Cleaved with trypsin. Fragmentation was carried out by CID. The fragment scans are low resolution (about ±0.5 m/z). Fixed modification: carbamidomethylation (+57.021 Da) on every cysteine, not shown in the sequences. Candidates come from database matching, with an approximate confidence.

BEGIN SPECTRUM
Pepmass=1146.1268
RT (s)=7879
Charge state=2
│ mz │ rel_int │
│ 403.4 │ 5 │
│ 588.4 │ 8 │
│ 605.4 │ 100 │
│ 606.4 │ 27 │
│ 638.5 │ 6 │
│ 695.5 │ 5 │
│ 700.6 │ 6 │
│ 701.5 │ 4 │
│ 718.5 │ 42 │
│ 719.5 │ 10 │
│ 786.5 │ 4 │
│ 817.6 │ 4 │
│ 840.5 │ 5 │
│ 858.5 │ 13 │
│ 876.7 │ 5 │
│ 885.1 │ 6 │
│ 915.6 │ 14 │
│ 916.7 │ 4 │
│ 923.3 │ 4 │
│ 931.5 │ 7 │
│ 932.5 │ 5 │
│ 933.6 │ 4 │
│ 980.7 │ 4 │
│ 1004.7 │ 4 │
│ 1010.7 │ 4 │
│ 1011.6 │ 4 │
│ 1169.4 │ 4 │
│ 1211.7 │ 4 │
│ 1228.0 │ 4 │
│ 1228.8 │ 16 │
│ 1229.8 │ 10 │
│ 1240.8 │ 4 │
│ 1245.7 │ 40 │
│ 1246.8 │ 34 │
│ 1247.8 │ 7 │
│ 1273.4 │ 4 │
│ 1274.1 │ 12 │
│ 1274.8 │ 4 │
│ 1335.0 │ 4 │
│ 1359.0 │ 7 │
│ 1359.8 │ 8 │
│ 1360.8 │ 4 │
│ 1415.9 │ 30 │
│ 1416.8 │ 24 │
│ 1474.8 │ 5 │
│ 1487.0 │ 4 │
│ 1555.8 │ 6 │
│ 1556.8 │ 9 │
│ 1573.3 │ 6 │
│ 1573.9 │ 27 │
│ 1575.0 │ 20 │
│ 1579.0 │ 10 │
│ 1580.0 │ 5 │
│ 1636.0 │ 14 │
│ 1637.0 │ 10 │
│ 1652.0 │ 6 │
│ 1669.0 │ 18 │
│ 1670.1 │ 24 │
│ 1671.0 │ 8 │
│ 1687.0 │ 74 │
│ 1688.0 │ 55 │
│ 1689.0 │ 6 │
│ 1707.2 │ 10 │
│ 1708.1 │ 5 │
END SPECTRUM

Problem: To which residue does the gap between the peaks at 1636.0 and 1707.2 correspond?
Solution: Spacing 71.2 -> alanine (A), residue mass 71.0.

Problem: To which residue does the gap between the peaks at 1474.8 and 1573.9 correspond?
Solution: Observed difference: 99.1. Matching residue: valine (V). Residue mass: 99.1.

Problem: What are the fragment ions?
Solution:
mz,ion
605.4,y5
718.5,y6 +L
817.6,y7 +V
931.5,y8 +N
1245.7,y11 +TVN
1415.9,y13 +GI
1579.0,y14 +Y
1636.0,y15 +G
1707.2,y16 +A
876.7,b9
933.6,b10 +G
1360.8,b14
1474.8,b15 +N
1573.9,b16 +V
1687.0,b17 +L
588.4,y5-NH3
700.6,y6-H2O
638.5,b7-H2O
695.5,b8-H2O
858.5,b9-H2O
915.6,b10-H2O
1555.8,b16-H2O
1556.8,b16-NH3
1669.0,b17-H2O
1670.1,b17-NH3
1228.8,y11-NH3 or b13-H2O
606.4,y5 M+1
719.5,y6 M+1
916.7,b10-H2O M+1
932.5,y8 M+1
1416.8,y13 M+1
1575.0,b16 M+1
1580.0,y14 M+1
1637.0,y15 M+1
1671.0,b17-NH3 M+1
1688.0,b17 M+1
1708.1,y16 M+1

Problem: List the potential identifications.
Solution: TLAGELAGYGITVNNVLPGYIR, 99%

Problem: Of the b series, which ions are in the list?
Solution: b9, b10, b14, b15, b16 and b17.

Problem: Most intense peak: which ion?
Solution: m/z 605.4 is identified as y5, representing the last 5 residues (PGYIR), charge 1+.